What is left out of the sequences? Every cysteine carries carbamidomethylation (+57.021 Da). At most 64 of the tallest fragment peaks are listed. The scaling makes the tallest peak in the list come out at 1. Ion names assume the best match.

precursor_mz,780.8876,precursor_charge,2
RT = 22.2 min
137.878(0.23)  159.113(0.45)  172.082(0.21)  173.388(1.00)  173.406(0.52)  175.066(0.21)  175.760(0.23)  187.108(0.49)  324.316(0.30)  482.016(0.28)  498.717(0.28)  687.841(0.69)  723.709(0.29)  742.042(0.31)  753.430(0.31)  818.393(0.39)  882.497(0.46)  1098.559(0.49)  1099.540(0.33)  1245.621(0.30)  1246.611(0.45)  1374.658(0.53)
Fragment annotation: 159.11 -> a2, 187.11 -> b2, 687.84 -> y11++, 753.43 -> y6, 1098.56 -> y9, 1245.62 -> y10, 1374.66 -> y11
Best match: SVEFSEEHEALRK
Estimated confidence: good, 90%
Alternative assignments: none
Monoisotopic mass: 1559.7580 Da | Error: +1.7 ppm | Bonds covered: 4 of 12 | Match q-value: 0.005 | From protein: Acyl-CoA dehydrogenase (mmgC1, A0A0D8FYY9) | Position in protein: 2-14 | Organism: Ferrimicrobium acidiphilum | Stretches of unproven order: S1-V2, S5-E7, H8-K13

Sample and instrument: The specimen is from Ferrimicrobium acidiphilum DSM 19497. Sample conditions: run type: fraction series; strain: DSM 19497; material: cells; fraction: basic reverse phase fraction 04. The sample was digested using trypsin. Fragmentation was carried out by HCD, with Orbitrap Fusion as the instrument.